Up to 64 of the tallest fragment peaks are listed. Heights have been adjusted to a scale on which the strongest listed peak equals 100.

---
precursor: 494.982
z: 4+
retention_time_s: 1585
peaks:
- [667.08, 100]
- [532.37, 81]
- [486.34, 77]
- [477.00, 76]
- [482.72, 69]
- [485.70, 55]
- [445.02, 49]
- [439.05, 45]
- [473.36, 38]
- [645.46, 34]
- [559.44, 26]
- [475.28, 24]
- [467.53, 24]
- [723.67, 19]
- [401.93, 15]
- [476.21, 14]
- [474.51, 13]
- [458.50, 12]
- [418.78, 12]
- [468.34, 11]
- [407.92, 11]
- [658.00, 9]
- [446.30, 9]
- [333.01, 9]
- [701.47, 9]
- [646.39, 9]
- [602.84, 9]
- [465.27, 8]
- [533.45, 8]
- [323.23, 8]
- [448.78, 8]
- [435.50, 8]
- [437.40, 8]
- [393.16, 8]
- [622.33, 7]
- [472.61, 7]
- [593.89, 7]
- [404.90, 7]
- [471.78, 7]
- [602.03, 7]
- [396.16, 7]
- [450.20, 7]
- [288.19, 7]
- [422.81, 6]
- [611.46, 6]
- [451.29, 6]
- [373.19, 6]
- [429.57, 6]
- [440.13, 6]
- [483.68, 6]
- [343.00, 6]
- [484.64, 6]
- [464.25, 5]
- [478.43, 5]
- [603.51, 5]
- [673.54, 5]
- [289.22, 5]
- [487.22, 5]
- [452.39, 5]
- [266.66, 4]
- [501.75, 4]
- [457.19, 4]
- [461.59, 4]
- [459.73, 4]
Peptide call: TKNIHESC(cam)M(ox)SQIGWNR
Confidence: near certain
Matched intensity: 45%
Bonds covered: 6 of 15
Neutral mass: 1975.899 Da
Specificity: one end was not made by the enzyme
Fragment matches: b11+++ at 445.02, y3 at 475.28, b12+++ at 482.72, b8++ at 485.70, y4 at 532.37, y4 iso1 at 533.45, b9++ at 559.44, b10++ at 602.84, y5 at 645.46, y5 iso1 at 646.39, b11-H2O++ at 658.00, b11++ at 667.08, b12++ or b6 at 723.67

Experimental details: The origin of the sample is Homo sapiens. Sample conditions: genotype: G6PD site-specific acetyl-lysine K408; extract: in-gel trypsin digest of G6PD band. The proteins had been digested by trypsin. Tandem mass spectra were obtained on LTQ Orbitrap by means of CID fragmentation. MS2 resolution: low (0.5 m/z tolerance).